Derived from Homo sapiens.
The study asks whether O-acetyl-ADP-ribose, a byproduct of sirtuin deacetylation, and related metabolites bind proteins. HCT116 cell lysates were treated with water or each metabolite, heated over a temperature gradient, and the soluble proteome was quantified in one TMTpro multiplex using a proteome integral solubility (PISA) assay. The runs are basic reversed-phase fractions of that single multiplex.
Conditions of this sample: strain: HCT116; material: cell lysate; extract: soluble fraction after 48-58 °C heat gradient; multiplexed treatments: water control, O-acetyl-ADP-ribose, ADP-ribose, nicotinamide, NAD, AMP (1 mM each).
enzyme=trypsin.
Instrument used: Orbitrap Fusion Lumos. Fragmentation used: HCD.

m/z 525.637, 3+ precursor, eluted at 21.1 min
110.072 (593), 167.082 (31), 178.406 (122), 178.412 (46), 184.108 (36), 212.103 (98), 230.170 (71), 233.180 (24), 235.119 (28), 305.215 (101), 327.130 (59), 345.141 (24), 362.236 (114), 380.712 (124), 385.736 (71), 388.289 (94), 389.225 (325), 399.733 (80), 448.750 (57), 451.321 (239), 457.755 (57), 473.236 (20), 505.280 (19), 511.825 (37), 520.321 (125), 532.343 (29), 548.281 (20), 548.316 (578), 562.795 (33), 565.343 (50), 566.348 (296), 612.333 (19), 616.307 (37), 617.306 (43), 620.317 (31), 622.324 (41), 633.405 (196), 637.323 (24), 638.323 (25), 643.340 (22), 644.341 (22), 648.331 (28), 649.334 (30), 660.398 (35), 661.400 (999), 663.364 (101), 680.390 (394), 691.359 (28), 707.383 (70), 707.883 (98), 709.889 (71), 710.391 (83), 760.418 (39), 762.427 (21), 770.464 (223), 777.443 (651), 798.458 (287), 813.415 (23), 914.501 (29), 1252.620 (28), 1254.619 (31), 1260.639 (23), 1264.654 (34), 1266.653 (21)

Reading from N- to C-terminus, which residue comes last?
Lysine, written K.

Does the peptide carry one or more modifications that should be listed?
Yes. Modification(s): a TMTpro tag on the N-terminus and a TMTpro tag on K8.

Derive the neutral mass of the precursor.
Neutral mass = 3 × (m/z − 1.00728) = 1573.889 Da.

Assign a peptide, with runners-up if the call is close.
(+304.21)-GWLHPNDK(+304.21)
Confidence: 99%

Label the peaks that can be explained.
661.400 b3, 777.443 y4, 110.072 H immonium, 548.316 b2, 680.390 y3, 389.225 y4^2, 566.348 y2, 798.458 b4, 451.321 y1, 770.464 a4, 633.405 a3, 520.321 a2, 380.712 y4-NH3^2, 362.236 b1, 663.364 y3-NH3, 305.215 cleaved tag, 212.103 int PN, 399.733 b4^2, 327.130 int PND, 457.755 y5^2, 448.750 y5-H2O^2, 760.418 y4-NH3, 184.108 int PN-CO, 562.795 b7^2, 914.501 y5, 235.119 int HP, 505.280 b6^2

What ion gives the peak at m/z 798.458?
The annotation at m/z 798.458 is b4, which stands for the first 4 residues (GWLH), charge 1+.

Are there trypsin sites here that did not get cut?
Zero missed sites.

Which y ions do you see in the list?
y1, y2, y3, y4 and y5.

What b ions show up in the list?
b1, b2, b3, b4, b6 and b7.